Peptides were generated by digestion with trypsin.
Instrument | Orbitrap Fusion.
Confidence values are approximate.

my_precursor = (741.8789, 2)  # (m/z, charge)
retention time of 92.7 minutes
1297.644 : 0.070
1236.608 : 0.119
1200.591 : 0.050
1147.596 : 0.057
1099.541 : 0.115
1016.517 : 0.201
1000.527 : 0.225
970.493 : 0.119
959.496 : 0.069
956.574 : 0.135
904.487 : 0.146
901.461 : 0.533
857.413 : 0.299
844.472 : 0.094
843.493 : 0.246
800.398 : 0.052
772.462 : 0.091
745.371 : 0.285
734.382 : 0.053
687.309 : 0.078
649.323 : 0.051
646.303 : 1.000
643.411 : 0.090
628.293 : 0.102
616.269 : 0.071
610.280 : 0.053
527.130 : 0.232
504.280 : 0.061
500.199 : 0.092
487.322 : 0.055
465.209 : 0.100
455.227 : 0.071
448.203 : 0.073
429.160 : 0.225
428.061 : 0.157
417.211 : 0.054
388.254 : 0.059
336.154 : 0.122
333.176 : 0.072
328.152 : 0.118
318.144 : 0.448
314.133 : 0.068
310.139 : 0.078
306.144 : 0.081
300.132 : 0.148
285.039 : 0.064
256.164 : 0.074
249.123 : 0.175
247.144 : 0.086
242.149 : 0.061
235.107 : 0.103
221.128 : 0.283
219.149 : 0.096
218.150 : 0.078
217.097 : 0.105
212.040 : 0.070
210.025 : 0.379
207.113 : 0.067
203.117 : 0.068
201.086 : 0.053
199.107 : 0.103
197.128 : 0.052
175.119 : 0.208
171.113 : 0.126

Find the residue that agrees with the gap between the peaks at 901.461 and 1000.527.
The step is 99.066; valine (V) has residue mass 99.068 and matches it.

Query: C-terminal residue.
That is lysine (K).

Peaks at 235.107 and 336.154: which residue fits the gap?
The spacing of 101.047 matches threonine (T), whose residue mass is 101.048.

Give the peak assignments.
218.150 -> y(2), 333.176 -> y(3), 448.203 -> y(4), 646.303 -> y(6), 745.371 -> y(7), 901.461 -> y(9), 1000.527 -> y(10), 1147.596 -> y(11), 235.107 -> b(2), 336.154 -> b(3), 628.293 -> y(6)-H2O, 217.097 -> b(2)-H2O, 318.144 -> b(3)-H2O, 465.209 -> b(4)-H2O, 207.113 -> a(2), 256.164 -> int VGV, 314.133 -> int PTD, 429.160 -> int PTDD, 500.199 -> int PTDDA

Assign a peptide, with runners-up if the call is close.
FSTFVGVVPTDDAK
Conf.: secure
Probably mixed in: TFGYGPQMVEISR, 2+, precursor 742.86. Ions: 175.119 -> y(1), 249.123 -> b(2), 306.144 -> b(3), 504.280 -> y(4), 734.382 -> y(6), 959.496 -> y(8), 1016.517 -> y(9), 1236.608 -> y(11)